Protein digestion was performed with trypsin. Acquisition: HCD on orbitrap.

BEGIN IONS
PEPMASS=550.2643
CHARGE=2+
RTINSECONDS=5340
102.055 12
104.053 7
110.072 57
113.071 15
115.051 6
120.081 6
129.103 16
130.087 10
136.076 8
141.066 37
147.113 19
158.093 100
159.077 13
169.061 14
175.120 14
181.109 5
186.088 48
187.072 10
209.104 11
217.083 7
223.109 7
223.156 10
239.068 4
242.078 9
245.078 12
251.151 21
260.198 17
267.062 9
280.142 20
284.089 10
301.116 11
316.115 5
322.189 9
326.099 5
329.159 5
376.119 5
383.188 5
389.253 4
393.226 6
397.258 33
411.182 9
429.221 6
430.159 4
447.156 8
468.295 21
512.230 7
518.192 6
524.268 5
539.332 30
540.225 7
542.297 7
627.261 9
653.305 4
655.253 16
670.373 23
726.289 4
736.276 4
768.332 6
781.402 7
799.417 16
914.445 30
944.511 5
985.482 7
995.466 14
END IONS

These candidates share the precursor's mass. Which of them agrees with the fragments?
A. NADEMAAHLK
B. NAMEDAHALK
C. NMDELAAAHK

A, sequence NADEMAAHLK.

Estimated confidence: confident
Identified fragments:
ion	m/z
y_1	147.11
y_2	260.20
y_3	397.26
y_4	468.30
y_5	539.33
y_6	670.37
y_7	799.42
y_8	914.45
y_9	985.48
b_2	186.09
b_3	301.12
b_4	430.16
y_1-18	129.10
y_1-17	130.09
y_7-18	781.40
b_2-17	169.06
b_3-17	284.09
a_2	158.09
internal AD-28	159.08
internal AH-28	181.11
internal AD	187.07
internal AH	209.10
internal DE-28	217.08
internal HL-28	223.16
internal DE	245.08
internal HL	251.15
internal AAH	280.14
internal ADE	316.12
internal AHL	322.19
internal DEM	376.12
internal AAHL	393.23
internal MAAH	411.18
internal ADEM	447.16
immonium E	102.06
immonium M	104.05
immonium H	110.07